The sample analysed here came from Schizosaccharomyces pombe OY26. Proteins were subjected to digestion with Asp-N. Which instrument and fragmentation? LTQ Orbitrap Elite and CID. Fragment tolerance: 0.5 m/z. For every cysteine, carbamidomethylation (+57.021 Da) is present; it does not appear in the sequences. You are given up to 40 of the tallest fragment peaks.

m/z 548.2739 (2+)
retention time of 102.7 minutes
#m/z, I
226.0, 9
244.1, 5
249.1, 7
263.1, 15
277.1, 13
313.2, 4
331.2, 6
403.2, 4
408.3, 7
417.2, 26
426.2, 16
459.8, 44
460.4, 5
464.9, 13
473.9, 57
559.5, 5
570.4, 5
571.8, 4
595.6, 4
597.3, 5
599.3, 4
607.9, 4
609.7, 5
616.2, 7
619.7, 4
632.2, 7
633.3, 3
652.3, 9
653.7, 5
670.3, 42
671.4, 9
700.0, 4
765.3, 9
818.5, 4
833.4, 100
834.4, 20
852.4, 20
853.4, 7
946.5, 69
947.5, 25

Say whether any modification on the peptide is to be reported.
No.

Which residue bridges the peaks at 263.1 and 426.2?
The match is tyrosine (Y): gap 163.1, residue mass 163.1.

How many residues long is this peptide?
Length: 9 residues.

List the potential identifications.
DKSPLEYIM
Probability correct: 99%
Other contenders: none in contention

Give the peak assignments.
- y2 +IM, 263.1
- y3 +Y, 426.2
- y6 +PLE, 765.3
- y7 +S, 852.4
- b2 +DK, 244.1
- b3 +S, 331.2
- b6 +PLE, 670.3
- b7 +Y, 833.4
- b7++, 417.2
- b8 +I, 946.5
- b8++, 473.9
- b2-H2O, 226.0
- b3-H2O, 313.2
- b6-H2O, 652.3
- b8-H2O++, 464.9
- b6 isotope, 671.4
- y7 isotope, 853.4
- b8 isotope, 947.5

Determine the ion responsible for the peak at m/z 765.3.
m/z 765.3 = y6; the last 6 residues (PLEYIM), charge 1+.

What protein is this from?
Uncharacterized ABC transporter ATP-binding protein C16H5.08c (SPBC16H5.08c, O42943), residues 469 to 477.

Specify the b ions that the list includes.
b2, b3, b6, b7 and b8.

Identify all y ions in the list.
y2, y3, y6 and y7.